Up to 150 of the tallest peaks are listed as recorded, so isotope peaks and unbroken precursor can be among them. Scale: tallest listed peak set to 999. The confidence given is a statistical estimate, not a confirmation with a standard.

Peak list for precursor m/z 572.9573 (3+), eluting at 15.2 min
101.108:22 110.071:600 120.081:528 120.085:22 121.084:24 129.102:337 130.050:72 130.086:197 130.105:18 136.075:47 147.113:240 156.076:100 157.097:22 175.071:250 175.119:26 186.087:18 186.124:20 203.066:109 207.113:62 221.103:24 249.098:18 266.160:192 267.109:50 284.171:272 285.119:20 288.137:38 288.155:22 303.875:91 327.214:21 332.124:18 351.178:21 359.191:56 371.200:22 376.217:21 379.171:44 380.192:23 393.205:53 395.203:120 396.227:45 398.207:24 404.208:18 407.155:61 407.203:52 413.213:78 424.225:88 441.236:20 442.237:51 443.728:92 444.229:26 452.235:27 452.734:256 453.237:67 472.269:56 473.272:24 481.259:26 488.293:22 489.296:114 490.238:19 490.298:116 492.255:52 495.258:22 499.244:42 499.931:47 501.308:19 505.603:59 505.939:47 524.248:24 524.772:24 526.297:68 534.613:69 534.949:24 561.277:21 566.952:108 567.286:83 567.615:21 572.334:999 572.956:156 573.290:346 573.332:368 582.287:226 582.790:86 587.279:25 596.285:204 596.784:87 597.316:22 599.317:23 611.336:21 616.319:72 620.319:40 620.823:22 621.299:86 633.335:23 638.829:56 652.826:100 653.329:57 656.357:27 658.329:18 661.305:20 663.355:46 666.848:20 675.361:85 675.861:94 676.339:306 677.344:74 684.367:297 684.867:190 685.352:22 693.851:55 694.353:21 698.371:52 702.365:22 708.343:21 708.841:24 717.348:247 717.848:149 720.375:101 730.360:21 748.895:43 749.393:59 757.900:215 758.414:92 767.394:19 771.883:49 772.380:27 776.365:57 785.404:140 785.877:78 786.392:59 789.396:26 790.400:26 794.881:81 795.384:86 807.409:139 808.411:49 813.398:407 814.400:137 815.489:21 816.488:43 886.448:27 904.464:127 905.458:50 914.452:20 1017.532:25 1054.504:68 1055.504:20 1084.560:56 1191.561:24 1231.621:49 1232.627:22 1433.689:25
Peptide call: DSFGIRHPSGHLEHK
Certainty: 0.99
Share of listed intensity explained: 64%
Bond coverage: 14 of 14
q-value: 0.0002
Measured neutral mass: 1715.850 Da
Residues the ladder does not order: none
Assigned peaks:
  101.108 imm. K
  110.071 imm. H
  120.081 imm. F
  121.084 imm. F M+1
  129.102 y1-H2O
  130.086 y1-NH3
  130.105 y1-H2O M+1
  147.113 y1
  175.071 a2
  203.066 b2
  207.113 y3²⁺
  249.098 int(EH-H2O)
  266.160 y2-H2O
  267.109 int(EH)
  284.171 y2
  327.214 int(GIR)
  332.124 b3-H2O
  379.171 int(HPSG)
  380.192 int(HLE)
  395.203 y3-H2O
  404.208 y7²⁺
  407.155 b4
  407.203 b7²⁺
  413.213 y3
  443.728 y8-H2O²⁺
  444.229 y8-H2O²⁺ M+1
  452.734 y8²⁺
  453.237 y8²⁺ M+1
  490.238 b9-H2O²⁺
  492.255 int(PSGHL)
  499.244 b9²⁺
  505.603 y13³⁺
  505.939 y13³⁺ M+1
  526.297 y4
  534.613 y14³⁺
  534.949 y14³⁺ M+1
  566.952 precursor-H2O³⁺
  567.286 precursor-H2O³⁺ M+1
  572.956 precursor³⁺
  587.279 b11-H2O²⁺
  596.285 b11²⁺
  596.784 b11²⁺ M+1
  599.317 y10²⁺
  621.299 int(PSGHLE)
  652.826 b12²⁺
  653.329 b12²⁺ M+1
  658.329 b6-H2O
  663.355 y5
  675.361 y12-H2O²⁺
  675.861 y12-H2O²⁺ M+1
  676.339 b6
  677.344 b6 M+1
  684.367 y12²⁺
  684.867 y12²⁺ M+1
  702.365 y6-H2O
  708.343 b13-H2O²⁺
  708.841 b13-NH3²⁺
  717.348 b13²⁺
  717.848 b13²⁺ M+1
  720.375 y6
  748.895 y13-H2O²⁺
  749.393 y13-NH3²⁺
  757.900 y13²⁺
  785.404 a7
  785.877 b14²⁺
  789.396 y7-H2O
  790.400 y7-H2O M+1
  795.384 b7-H2O
  807.409 y7
  808.411 y7 M+1
  813.398 b7
  814.400 b7 M+1
  886.448 y8-H2O
  904.464 y8
  1054.504 b10
  1055.504 b10 M+1
  1191.561 b11
  1433.689 b13

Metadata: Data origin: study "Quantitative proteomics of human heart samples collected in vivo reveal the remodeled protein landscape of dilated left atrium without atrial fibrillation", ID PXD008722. The sample analysed here came from Homo sapiens. Experimental condition: material: right atrium biopsy; clinical group: mitral valve regurgitation; fraction: 11. The digesting enzyme was trypsin. Precursors were fragmented using HCD; instrument: Q Exactive.